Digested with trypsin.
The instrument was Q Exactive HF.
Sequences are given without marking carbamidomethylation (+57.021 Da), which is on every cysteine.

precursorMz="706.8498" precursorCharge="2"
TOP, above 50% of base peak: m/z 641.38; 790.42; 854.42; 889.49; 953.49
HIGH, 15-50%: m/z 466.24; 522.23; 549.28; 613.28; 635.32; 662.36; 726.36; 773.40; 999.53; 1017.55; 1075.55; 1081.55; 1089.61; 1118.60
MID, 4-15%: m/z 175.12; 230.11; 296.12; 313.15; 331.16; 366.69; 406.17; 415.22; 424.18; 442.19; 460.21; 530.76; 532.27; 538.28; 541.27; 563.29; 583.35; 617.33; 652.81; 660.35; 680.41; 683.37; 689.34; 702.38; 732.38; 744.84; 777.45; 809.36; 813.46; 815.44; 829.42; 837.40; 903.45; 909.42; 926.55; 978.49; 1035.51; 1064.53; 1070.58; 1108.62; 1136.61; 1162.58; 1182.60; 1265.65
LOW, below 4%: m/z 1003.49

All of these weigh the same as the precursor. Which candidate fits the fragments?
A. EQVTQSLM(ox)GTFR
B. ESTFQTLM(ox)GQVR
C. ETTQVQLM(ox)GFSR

Candidate C.

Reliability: near certain
Peak annotations:
175.12	y1+
466.24	y4+
613.28	y5+
726.36	y6+
854.42	y7+
953.49	y8+
1081.55	y9+
1182.60	y10+
460.21	b4+
549.28	y5-CH4SO+
662.36	y6-CH4SO+
790.42	y7-CH4SO+
837.40	y7-NH3+
889.49	y8-CH4SO+
1017.55	y9-CH4SO+
1064.53	y9-NH3+
1118.60	y10-CH4SO+
442.19	b4-H2O+
541.27	b5-H2O+
313.15	int(TTQ-H2O)
331.16	int(TTQ)
Likely co-fragmented peptide: RSYDIPPPPLEK, charge 2, m/z 706.39; its peaks: b4+ 522.23, y5+ 583.35, b5+ 635.32, b6+ 732.38, y7+ 777.45, b7+ 829.42, b10+ 1136.61, b11+ 1265.65